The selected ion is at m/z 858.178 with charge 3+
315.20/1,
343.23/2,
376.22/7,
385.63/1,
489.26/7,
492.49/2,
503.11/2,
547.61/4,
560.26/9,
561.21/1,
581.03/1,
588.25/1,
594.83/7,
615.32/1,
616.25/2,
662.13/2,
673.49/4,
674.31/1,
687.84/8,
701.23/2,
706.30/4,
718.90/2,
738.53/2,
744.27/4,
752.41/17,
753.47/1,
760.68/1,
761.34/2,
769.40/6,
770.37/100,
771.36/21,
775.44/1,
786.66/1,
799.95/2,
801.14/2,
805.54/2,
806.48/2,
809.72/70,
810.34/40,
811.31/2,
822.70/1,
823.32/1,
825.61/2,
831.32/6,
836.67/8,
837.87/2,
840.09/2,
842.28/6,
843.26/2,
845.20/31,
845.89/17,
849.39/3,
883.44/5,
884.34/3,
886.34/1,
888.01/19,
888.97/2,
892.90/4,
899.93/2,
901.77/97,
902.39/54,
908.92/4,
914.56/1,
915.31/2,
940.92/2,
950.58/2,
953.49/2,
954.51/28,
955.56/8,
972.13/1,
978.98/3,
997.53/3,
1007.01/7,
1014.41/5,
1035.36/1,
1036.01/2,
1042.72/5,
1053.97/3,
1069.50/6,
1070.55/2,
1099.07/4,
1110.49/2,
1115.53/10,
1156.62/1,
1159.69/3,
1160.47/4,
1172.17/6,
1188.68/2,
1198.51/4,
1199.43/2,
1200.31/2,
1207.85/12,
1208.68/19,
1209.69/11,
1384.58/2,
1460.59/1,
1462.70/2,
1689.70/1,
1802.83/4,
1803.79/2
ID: [+229.1629]-LC[+57.0215]IQSK[+229.1629]WEDAIPLALK[+229.1629]
Estimated confidence: 99%
Not ruled out: none
Cleavages seen: 14 of 15
Protein: Leukotriene A-4 hydrolase (LTA4H, P09960)
Residues: 542-557
Organism: Homo sapiens
Order taken from the database: C2-I3
Annotation: 343.23 = b1; 376.22 = y1; 489.26 = y2; 560.26 = y3; 561.21 = y3 isotope; 594.83 = b6(2+); 616.25 = b3; 673.49 = y4; 674.31 = y4 isotope; 687.84 = b7(2+); 744.27 = b4; 752.41 = b8(2+) or y5-18; 770.37 = y5; 771.36 = y5 isotope; 809.72 = b9(2+); 831.32 = b5; 845.20 = b10(2+); 883.44 = y6; 884.34 = y6 isotope; 892.90 = b11-18(2+); 901.77 = b11(2+); 954.51 = y7; 955.56 = y7 isotope; 978.98 = y13(2+); 1007.01 = b13(2+); 1042.72 = b14(2+); 1069.50 = y8; 1070.55 = y8 isotope; 1099.07 = b15(2+); 1115.53 = y15(2+); 1188.68 = b6; 1198.51 = y9; 1199.43 = y9 isotope; 1384.58 = y10; 1802.83 = b11; 1803.79 = b11 isotope

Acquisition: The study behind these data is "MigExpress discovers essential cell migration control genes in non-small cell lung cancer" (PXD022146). Source species: Homo sapiens. The sample: material: cultured cells (cell lysate); medium: RPMI with 10% FBS. The proteins were cleaved with trypsin. The peptide ions were fragmented by CID; the mass spectrometer was Orbitrap Fusion Lumos. Fragments were measured at unit resolution, so match them within 0.5 m/z.